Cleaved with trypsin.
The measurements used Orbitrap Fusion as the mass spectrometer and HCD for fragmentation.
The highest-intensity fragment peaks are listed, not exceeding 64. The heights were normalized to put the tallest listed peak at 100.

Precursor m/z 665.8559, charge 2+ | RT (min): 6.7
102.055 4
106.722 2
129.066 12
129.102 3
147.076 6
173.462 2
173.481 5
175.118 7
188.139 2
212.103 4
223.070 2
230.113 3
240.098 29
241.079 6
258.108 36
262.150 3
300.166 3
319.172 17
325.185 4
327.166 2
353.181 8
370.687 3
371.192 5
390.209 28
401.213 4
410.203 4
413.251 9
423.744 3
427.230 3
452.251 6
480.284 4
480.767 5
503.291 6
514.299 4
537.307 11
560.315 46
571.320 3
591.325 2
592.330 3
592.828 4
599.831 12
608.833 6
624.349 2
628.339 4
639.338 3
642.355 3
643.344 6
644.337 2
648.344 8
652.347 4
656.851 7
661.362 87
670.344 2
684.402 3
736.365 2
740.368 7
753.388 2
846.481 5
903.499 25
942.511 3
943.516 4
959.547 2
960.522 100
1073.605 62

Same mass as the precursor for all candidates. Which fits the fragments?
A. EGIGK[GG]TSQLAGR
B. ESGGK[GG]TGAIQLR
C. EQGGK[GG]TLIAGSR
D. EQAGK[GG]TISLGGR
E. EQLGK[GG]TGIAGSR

Final answer: E, EQLGK[GG]TGIAGSR. The number of matched b and y ions is 1 for A, 1 for B, 10 for C, 4 for D and 16 for E.

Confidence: very strong
Matched peaks: y1 +R 175.118, y2 +S 262.150, y3 +G 319.172, y4 +A 390.209, y5 +I 503.291, y6 +G 560.315, y7 +T 661.362, y8 +K[GG] 903.499, y8++ 452.251, y9 +G 960.522, y9++ 480.767, y10 +L 1073.605, y10++ 537.307, b2 +EQ 258.108, b3 +L 371.192, b5 +GK[GG] 670.344, y7-H2O 643.344, y7-NH3 644.337, y9-H2O 942.511, y11-H2O++ 592.330, y11-NH3++ 592.828, b2-H2O 240.098, b2-NH3 241.079, b3-H2O 353.181, b4-H2O 410.203, b6-H2O 753.388, a1 102.055, a2 230.113, a5 642.355, parent-H2O++ 656.851, internal AG 129.066, internal GK[GG] 300.166, internal GK[GG]T 401.213, internal LGK[GG] 413.251, internal LGK[GG]T 514.299, y9-H2O iso1 943.516